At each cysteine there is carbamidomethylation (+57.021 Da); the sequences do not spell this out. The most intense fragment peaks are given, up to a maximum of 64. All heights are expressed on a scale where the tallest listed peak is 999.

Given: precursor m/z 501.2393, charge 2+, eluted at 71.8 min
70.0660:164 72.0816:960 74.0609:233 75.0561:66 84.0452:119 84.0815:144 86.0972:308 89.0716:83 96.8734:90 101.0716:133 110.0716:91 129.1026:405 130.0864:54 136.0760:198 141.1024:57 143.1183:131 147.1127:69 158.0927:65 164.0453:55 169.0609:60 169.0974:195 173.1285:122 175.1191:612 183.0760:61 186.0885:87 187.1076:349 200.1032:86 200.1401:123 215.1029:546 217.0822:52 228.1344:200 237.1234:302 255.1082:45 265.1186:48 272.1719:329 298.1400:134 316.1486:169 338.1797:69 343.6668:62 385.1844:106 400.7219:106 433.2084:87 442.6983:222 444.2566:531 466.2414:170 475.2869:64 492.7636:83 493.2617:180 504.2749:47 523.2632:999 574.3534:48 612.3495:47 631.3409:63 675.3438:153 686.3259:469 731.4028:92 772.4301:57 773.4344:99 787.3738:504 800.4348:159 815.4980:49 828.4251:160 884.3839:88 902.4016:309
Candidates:
* VDTYGGYAR, confident
PTMs: none | Theoretical neutral mass: 1000.4614 Da | Bonds covered: 6 of 8 | Order taken from the database: G6-A8
Peak identities: 523.2632 y5, 72.0816 imm(V), 175.1191 y1, 215.1029 b2, 787.3738 y7, 686.3259 y6, 187.1076 a2, 902.4016 y8, 237.1234 int TY-CO, 74.0609 imm(T), 442.6983 y8-H2O++, 136.0760 imm(Y), 466.2414 y4, 316.1486 b3, 298.1400 b3-H2O, 385.1844 y7-H2O++, 884.3839 y8-H2O, 158.0927 y1-NH3, 343.6668 y6++, 217.0822 int DT, 265.1186 int TY

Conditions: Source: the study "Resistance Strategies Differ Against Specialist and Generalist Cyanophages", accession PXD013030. Recorded for this sample: organism: Synechococcus; treatment: cyanophage infection. The peptides result from digestion with trypsin. Instrument: Q Exactive (fragmentation by HCD).